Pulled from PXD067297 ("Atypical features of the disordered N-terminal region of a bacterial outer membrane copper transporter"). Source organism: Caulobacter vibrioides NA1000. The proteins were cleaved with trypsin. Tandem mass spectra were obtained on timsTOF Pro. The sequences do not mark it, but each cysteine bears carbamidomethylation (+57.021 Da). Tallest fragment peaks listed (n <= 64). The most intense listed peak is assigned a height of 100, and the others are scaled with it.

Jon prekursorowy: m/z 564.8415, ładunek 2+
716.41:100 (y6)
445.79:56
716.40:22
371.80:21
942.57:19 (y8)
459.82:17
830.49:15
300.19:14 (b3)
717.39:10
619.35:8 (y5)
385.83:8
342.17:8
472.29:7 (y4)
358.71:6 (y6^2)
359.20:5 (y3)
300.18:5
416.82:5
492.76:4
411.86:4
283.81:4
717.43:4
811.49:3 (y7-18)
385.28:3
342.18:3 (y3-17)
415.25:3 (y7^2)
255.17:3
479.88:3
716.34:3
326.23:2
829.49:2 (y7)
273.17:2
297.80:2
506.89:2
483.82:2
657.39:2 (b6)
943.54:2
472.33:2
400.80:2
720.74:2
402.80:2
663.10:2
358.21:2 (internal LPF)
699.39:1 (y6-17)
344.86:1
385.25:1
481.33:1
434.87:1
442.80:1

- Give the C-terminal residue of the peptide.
  That is arginine (R).

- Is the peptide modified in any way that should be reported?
  No, none.

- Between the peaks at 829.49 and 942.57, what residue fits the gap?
  For a gap of 113.08, the match is leucine or isoleucine (L/I), with residue mass 113.08.

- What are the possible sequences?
  SVLLPFLSPR (confidence 99%)

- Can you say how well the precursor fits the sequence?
  The error is -1.6 ppm, given a calculated m/z of 564.8424.

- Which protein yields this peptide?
  Ribosomal-protein-S5-alanine acetyltransferase (CCNA_03508, A0A0H3CF45), residues 2 to 11.